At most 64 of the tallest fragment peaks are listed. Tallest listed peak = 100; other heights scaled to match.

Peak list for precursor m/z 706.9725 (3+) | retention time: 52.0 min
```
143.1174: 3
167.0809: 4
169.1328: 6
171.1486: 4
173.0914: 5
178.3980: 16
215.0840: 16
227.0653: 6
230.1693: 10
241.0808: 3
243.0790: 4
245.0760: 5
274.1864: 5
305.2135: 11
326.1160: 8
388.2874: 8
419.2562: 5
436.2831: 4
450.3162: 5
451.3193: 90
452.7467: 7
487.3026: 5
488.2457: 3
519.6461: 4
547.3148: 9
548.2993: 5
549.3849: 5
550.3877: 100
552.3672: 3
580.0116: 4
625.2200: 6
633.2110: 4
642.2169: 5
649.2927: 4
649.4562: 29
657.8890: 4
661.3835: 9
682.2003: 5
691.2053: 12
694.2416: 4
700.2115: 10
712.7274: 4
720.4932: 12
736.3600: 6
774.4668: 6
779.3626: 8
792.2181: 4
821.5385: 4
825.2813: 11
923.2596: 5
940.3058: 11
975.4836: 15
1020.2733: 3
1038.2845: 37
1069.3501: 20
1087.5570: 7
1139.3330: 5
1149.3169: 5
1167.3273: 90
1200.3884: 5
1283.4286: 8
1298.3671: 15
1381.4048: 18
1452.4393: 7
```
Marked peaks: y1 = 451.32; y2 = 550.39; y3 = 649.46; y4 = 720.49; y5 = 821.54; b2 = 245.08; b5 = 625.22; b6 = 792.22; b7 = 923.26; b8 = 1038.28; b8^2 = 519.65; b9 = 1167.33; b10 = 1298.37; b11^2 = 700.21; b2-H2O = 227.07; b6-H3PO4 = 694.24; b7-H3PO4 = 825.28; b8-H3PO4 = 940.31; b8-H2O = 1020.27; b9-H3PO4 = 1069.35; b9-H2O = 1149.32; b10-H3PO4 = 1200.39; b11-H2O = 1381.40; b11-H2O^2 = 691.21; b12-H2O = 1452.44; a9 = 1139.33; int TA = 173.09; tag ion = 305.21
Candidates, best first: {"[Acetyl]-SDQDHS[Phospho]MDEMTAVVK[TMTpro]": 0.95}
PTMs: acetylation on the N-terminus, phosphorylation on S6 and a TMTpro tag on K15
Molecular formula: C77[13C]7H137N20[15N]2O35PS2
Calculated monoisotopic mass: 2117.8971 Da
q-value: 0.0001
From protein: Transcription factor Sp1 (SP1, P08047)
Organism: Homo sapiens
Observed mass: 2117.896 Da
Order not shown by the fragments: S1-D2, Q3-H5

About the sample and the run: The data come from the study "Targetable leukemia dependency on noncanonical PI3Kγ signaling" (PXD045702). The sample was sourced from Homo sapiens. Experimental condition: extract: phosphopeptide enrichment (Fe-NTA). Enzyme: trypsin. Acquisition: HCD on Orbitrap Fusion Lumos.